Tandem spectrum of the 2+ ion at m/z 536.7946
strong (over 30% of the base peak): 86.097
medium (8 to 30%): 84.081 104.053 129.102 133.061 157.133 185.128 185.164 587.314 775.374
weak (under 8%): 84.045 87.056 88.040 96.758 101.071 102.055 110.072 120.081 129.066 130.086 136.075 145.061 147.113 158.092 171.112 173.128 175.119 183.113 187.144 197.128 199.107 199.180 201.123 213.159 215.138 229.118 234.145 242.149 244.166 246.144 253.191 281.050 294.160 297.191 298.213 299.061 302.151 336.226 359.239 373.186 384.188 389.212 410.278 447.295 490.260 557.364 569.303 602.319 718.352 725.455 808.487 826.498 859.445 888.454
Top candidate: LALGMPTGQGK, probability 0.99
Theoretical neutral mass: 1071.5747 Da | Share of listed intensity explained: 65% | Protein match: PSP proline-rich domain-containing protein (TRIADDRAFT_20192, B3RJS6) | Measured neutral mass: 1071.575 Da | Order not shown by the fragments: L1-A2, G8-G10
Annotated peaks: 84.045 -> immonium Q-NH3, 84.081 -> immonium K-NH3, 86.097 -> immonium L/I, 101.071 -> immonium Q, 104.053 -> immonium M, 129.102 -> y1-H2O, 130.086 -> y1-NH3, 147.113 -> y1, 157.133 -> a2, 171.112 -> LG internal, 185.128 -> b2, 199.107 -> PT internal, 242.149 -> ALG internal, 294.160 -> y6^2, 298.213 -> b3, 302.151 -> LGM internal, 373.186 -> ALGM internal, 384.188 -> PTGQ internal, 389.212 -> y4, 490.260 -> y5, 569.303 -> y6-H2O, 587.314 -> y6, 718.352 -> y7, 775.374 -> y8, 888.454 -> y9

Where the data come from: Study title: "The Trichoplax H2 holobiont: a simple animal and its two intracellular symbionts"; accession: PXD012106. Sampled organism(s): Trichoplax sp. H2. Recorded for this sample: material: whole animals. Proteins were proteolysed with trypsin. Mass spectrometer Q Exactive, fragmentation HCD.